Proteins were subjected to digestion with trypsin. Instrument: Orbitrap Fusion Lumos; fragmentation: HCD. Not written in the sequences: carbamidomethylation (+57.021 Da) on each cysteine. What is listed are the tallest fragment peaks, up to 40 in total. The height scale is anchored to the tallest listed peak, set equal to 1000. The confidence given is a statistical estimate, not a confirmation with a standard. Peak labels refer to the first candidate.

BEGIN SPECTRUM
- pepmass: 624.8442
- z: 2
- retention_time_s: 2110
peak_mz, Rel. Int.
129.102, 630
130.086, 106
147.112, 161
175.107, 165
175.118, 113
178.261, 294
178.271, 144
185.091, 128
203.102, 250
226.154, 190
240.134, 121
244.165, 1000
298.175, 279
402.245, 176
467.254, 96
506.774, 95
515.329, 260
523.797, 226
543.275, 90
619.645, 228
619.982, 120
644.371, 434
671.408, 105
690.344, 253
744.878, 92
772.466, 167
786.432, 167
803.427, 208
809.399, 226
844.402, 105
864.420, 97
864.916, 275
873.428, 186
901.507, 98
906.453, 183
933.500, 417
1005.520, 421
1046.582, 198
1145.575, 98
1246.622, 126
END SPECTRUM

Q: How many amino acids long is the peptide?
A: 11 residues long.

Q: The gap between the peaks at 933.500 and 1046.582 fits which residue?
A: Difference 113.082, in line with leucine or isoleucine (L/I) (residue mass 113.084).

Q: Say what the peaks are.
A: 147.112 -> y(1), 244.165 -> y(2), 671.408 -> y(6), 786.432 -> y(7), 933.500 -> y(8), 467.254 -> y(8)++, 1046.582 -> y(9), 523.797 -> y(9)++, 203.102 -> b(2), 906.453 -> b(8), 1005.520 -> b(9), 129.102 -> y(1)-H2O, 130.086 -> y(1)-NH3, 226.154 -> y(2)-H2O, 185.091 -> b(2)-H2O, 298.175 -> b(3)-H2O, 543.275 -> b(10)-NH3++, 175.107 -> a(2)

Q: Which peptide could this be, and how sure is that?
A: TTIFDKEAVPK 99%
Probable co-eluting peptide: KQEELTDEEKEIINR, 3+, precursor 625.32. Ions: 175.118 -> y(1), 402.245 -> y(3), 515.329 -> y(4), 644.371 -> y(5), 772.466 -> y(6), 844.402 -> b(7), 901.507 -> y(7), 1145.575 -> y(9), 1246.622 -> y(10)